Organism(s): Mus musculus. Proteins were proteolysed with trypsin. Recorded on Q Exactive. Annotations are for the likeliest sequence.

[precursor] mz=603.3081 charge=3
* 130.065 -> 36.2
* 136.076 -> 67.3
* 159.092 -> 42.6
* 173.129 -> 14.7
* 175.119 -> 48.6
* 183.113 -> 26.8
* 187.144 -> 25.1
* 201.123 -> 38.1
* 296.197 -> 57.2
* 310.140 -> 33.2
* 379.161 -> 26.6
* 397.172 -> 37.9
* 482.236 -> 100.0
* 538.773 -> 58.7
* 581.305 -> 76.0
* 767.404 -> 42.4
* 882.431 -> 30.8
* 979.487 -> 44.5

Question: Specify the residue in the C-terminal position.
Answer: R, arginine.

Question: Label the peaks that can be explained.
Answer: 175.119 is y1; 482.236 is y4; 581.305 is y5; 767.404 is y7; 882.431 is y8; 979.487 is y9; 538.773 is y10(2+); 201.123 is b2; 183.113 is b2-H2O; 296.197 is b3-H2O; 173.129 is a2; 310.140 is internal-PPD; 397.172 is internal-PPDS; 136.076 is Imm-Y; 159.092 is Imm-W

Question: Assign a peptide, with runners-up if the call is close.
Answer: VTIMWTPPDSVVSGYR
How sure: high

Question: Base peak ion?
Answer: m/z 482.236 is y4: the last 4 residues (SGYR), charge 1+.